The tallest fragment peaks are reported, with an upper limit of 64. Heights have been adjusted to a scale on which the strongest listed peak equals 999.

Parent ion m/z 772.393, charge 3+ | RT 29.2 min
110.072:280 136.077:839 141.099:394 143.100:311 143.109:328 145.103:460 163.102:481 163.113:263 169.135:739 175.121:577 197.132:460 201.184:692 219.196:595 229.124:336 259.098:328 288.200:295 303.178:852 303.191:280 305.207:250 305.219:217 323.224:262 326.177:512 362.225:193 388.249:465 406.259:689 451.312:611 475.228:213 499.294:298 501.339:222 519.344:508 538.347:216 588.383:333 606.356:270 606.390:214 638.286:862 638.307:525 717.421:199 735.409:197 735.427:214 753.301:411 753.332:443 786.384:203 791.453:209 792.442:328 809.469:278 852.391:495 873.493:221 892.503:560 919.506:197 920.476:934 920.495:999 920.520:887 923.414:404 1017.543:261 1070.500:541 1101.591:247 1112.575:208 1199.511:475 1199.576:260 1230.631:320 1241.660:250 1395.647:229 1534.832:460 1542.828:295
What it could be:
1. (itraq8)-TLSEGQPVEFAVDYGDAGR (0.99)
Mods: an iTRAQ 8-plex tag on the N-terminus
Elemental formula: C94[13C]7H155N26[15N]O35
Matched intensity: 38%
Observed mass: 2314.157 Da
Stretches of unproven order: S3-E4, G15-D16, A17-G18
Assigned peaks: imm Y at 136.077; y1 at 175.121; y3 at 303.178; b1 at 406.259; y5 at 475.228; b2-H2O at 501.339; b2 at 519.344; y6 at 638.286; b4-H2O at 717.421; b4 at 735.427; y7 at 753.301; b5 at 792.442; y8 at 852.391; a6 at 892.503; b6 at 920.495; y9 at 923.414; b7 at 1017.543; y10 at 1070.500; y11 at 1199.511; y13 at 1395.647

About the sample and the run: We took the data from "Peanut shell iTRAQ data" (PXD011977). Origin (species): Arachis hypogaea. Sample conditions: run type: fraction series; material: shell; extract: high-pH reversed-phase peptide fraction; itraq channels: mixed treatment conditions. Peptides were produced with trypsin as the protease. Acquisition instrument: TripleTOF 5600.